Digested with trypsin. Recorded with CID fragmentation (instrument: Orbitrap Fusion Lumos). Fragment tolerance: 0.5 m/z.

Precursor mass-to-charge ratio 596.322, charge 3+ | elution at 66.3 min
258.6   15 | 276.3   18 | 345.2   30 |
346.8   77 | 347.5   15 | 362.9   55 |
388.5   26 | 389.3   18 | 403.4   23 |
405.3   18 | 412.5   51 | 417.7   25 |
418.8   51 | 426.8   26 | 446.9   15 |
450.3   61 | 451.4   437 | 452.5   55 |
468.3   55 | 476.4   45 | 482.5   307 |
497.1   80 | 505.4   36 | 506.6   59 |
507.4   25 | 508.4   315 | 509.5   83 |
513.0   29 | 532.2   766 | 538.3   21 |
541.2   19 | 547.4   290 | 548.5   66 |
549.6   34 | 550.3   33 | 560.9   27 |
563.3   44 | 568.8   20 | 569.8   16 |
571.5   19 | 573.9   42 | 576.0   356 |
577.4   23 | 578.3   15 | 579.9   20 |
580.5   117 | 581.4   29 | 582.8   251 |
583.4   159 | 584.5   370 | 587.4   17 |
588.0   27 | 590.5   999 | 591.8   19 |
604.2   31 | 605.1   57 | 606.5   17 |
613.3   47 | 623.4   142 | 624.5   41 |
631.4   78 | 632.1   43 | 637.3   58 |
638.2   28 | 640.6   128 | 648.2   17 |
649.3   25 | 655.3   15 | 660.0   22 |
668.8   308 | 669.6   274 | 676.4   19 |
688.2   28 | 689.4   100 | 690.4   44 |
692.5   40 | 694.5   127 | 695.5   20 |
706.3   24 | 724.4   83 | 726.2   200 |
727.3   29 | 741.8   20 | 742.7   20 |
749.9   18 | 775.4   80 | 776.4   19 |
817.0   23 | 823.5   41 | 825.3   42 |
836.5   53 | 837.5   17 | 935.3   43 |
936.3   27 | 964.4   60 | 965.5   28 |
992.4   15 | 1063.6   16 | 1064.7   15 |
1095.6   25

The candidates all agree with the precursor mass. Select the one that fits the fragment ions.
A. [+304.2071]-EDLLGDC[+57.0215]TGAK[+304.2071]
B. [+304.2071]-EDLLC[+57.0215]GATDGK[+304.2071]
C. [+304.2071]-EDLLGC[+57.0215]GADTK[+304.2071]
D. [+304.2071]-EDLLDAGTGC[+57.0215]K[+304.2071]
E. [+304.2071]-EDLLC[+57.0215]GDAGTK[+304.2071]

Answer: B ([+304.2071]-EDLLC[+57.0215]GATDGK[+304.2071]). b and y ions matched to peaks: 6 for A, 13 for B, 7 for C, 6 for D and 9 for E.

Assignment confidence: firm
Peak assignments: 590.5 [precursor-H2O+++], 532.2 [b7++], 451.4 [y1+], 508.4 [y2+], 668.8 [b10++], 582.8 [b8++], 623.4 [y3+], 640.6 [b9++], 509.5 [y2+ iso1], 724.4 [y4+], 775.4 [b4+], 452.5 [y1+ iso1], 468.3 [b5++], 563.3 [y8++], 624.5 [y3+ iso1], 426.8 [y6++], 776.4 [b4+ iso1]